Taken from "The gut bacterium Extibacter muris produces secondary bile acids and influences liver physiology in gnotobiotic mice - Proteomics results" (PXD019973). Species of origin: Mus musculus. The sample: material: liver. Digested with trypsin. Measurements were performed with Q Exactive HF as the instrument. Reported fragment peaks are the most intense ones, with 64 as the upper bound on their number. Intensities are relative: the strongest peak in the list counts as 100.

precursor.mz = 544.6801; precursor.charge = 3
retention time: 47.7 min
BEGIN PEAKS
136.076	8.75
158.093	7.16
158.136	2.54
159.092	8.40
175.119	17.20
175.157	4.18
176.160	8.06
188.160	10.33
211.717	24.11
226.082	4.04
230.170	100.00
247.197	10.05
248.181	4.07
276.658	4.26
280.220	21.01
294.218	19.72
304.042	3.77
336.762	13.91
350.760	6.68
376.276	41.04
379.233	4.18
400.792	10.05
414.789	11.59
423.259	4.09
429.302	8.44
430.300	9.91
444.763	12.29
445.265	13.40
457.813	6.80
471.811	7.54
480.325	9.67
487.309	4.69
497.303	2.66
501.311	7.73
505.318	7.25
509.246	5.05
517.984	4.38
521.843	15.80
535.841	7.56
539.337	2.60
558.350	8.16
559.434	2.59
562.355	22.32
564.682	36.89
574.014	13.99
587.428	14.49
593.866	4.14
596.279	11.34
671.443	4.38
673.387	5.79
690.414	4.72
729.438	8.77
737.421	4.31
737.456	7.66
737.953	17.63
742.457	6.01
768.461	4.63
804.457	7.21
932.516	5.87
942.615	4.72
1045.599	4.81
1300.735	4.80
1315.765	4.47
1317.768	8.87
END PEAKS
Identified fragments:
376.276,y1
562.355,y2
690.414,y3
804.457,y4
932.516,y5
1045.599,y6
587.428,b1
294.218,b1++
350.760,b2++
414.789,b3++
942.615,b4
471.811,b4++
535.841,b5++
673.387,y3-NH3
559.434,a1
159.092,W immonium
230.170,whole tag
Sequence: (tmt)-K(tmt)IQNQWK(tmt), 99%
Chemical formula: C67[13C]12H129N16[15N]3O17; Monoisotopic mass: 1631.0127 Da; Backbone bonds with an ion: 6 of 6; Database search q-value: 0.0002; Species: Mus musculus; Precursor neutral mass: 1631.018 Da; Order taken from the database: none